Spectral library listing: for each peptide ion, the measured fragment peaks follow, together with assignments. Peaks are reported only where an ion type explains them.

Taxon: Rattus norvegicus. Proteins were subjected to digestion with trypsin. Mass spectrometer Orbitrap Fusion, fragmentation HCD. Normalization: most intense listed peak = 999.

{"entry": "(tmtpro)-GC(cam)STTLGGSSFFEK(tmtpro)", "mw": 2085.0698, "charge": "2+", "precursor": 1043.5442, "msms": [[305.214, 546, "whole tag"], [362.236, 240, "b1"], [451.320, 999, "y1"], [494.272, 97, "a2"], [522.266, 199, "b2"], [580.362, 257, "y2"], [609.299, 176, "b3"], [682.351, 83, "a4"], [710.346, 201, "b4"], [727.430, 220, "y3"], [783.399, 94, "a5"], [793.382, 137, "b5-18"], [811.393, 380, "b5"], [874.504, 105, "y4"], [896.483, 89, "a6"], [906.467, 106, "b6-18"], [924.478, 277, "b6"], [961.537, 102, "y5"], [981.498, 158, "b7"], [1038.522, 80, "b8"], [1048.563, 86, "y6"], [1105.585, 84, "y7"], [1162.606, 248, "y8"], [1275.691, 83, "y9"]]}
How sure: 0.99